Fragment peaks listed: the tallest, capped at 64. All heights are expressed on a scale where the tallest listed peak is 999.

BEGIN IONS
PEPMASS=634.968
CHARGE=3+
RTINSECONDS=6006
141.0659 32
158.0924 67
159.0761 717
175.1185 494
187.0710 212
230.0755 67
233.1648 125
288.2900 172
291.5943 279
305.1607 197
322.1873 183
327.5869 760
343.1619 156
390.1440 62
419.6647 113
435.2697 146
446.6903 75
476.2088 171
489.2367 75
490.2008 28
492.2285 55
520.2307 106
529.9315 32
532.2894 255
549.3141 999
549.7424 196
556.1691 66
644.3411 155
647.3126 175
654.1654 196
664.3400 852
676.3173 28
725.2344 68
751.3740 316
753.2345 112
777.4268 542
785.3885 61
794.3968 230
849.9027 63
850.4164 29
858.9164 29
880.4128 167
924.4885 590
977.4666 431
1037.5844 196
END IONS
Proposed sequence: DAEGQDVLLFIDNIFR plus a calcium ion in place of two protons (+37.947 Da), site not determined, 90%
Observed mass: 1901.882 Da
Ions assigned: y1 175.1185, y2 322.1873, y3 435.2697, y4 549.3141, y5 664.3400, y6 777.4268, y7 924.4885, y8 1037.5844, y13^2 794.3968, y13^3 529.9315, y14^2 858.9164, b2 187.0710, b6 654.1654, b7 753.2345, y1-NH3 158.0924, y2-NH3 305.1607, y4-NH3 532.2894, y5-NH3 647.3126, y13-H2O^2 785.3885, y14-H2O^2 849.9027, a2 159.0761, internal-DN 230.0755, internal-IDN 343.1619

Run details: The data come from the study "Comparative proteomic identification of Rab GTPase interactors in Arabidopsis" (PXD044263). Sample origin: Arabidopsis thaliana. Protease: trypsin. Analysis was carried out on Q Exactive.